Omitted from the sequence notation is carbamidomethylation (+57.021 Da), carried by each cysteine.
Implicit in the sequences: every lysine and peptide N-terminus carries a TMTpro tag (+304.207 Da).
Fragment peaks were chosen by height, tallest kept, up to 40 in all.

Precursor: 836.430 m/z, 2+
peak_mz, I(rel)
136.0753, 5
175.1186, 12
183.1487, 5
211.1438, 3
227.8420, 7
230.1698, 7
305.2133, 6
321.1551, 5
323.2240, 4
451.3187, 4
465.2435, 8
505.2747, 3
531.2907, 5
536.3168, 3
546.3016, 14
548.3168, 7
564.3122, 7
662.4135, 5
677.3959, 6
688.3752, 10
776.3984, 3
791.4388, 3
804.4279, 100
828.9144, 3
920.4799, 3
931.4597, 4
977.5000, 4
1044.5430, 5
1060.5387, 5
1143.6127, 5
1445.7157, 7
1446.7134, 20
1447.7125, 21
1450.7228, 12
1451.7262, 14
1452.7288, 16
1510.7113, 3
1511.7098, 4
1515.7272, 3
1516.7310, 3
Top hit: CVLNEGM[Oxidation]PIYR (99%)
Monoisotopic mass: 1670.8445 Da
Intensity explained: 60%
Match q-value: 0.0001
From protein: DnaJ homolog subfamily A member 1 (DNAJA1, P31689)
Precursor neutral mass: 1670.845 Da
Stretches of unproven order: P8-Y10
Explained peaks: 136.0753 -> Y immonium | 175.1186 -> y1+ | 305.2133 -> intact tag | 321.1551 -> y2-NH3+ | 465.2435 -> b1+ | 531.2907 -> y4-NH3+ | 536.3168 -> a2+ | 546.3016 -> b2-H2O+ | 548.3168 -> y4+ | 564.3122 -> b2+ | 677.3959 -> b3+ | 688.3752 -> y6-CH4SO+ | 791.4388 -> b4+ | 804.4279 -> prec-CH4SO++ | 920.4799 -> b5+ | 931.4597 -> y8-CH4SO+ | 977.5000 -> b6+ | 1044.5430 -> y9-CH4SO+ | 1060.5387 -> b7-CH4SO+ | 1143.6127 -> y10-CH4SO+

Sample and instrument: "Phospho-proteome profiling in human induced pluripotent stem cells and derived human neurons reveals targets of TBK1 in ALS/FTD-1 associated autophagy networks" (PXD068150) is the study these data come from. Taxonomy: Homo sapiens. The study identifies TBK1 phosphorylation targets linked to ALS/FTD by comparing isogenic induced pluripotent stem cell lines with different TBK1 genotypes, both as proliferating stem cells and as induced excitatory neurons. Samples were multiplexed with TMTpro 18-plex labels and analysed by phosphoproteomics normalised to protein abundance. Recorded for this sample: method: TMTpro 18-plex, Orbitrap HCD MS2. The digestion used trypsin. Method used for fragmentation: HCD.